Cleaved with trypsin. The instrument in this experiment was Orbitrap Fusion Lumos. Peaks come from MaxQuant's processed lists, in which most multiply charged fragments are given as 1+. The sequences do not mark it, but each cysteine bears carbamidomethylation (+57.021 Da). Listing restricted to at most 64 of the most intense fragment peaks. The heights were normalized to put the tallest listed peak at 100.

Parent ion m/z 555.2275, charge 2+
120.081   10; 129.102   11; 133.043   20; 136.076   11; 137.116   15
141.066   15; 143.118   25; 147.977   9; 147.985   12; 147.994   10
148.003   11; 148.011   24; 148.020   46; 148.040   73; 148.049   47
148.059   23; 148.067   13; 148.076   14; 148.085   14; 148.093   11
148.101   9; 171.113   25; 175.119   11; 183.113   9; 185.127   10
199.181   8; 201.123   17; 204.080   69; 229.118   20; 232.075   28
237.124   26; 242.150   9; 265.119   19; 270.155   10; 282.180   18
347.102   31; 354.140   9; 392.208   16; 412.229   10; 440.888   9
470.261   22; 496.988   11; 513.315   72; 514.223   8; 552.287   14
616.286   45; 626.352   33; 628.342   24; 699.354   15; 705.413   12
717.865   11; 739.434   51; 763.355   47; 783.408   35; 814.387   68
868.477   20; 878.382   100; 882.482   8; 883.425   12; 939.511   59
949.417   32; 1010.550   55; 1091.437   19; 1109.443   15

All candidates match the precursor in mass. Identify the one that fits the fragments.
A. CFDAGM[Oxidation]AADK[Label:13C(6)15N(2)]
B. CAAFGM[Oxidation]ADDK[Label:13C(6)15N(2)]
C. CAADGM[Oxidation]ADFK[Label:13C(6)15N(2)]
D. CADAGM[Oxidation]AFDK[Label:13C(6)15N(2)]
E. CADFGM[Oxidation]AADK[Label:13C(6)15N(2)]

Answer: E (CADFGM[Oxidation]AADK[Label:13C(6)15N(2)]). Counting the matched b and y ions gives 4 for A, 4 for B, 3 for C, 6 for D and 8 for E.

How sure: 99%
Explained peaks: 120.081 [immonium F]; 133.043 [a1]; 137.116 [y1-H2O]; 204.080 [a2]; 232.075 [b2]; 270.155 [y2]; 347.102 [b3]; 412.229 [y4]; 552.287 [y6-CH4SO]; 616.286 [y6]; 699.354 [y7-CH4SO]; 763.355 [y7]; 814.387 [y8-CH4SO]; 878.382 [y8]; 949.417 [y9]; 1109.443 [precursor]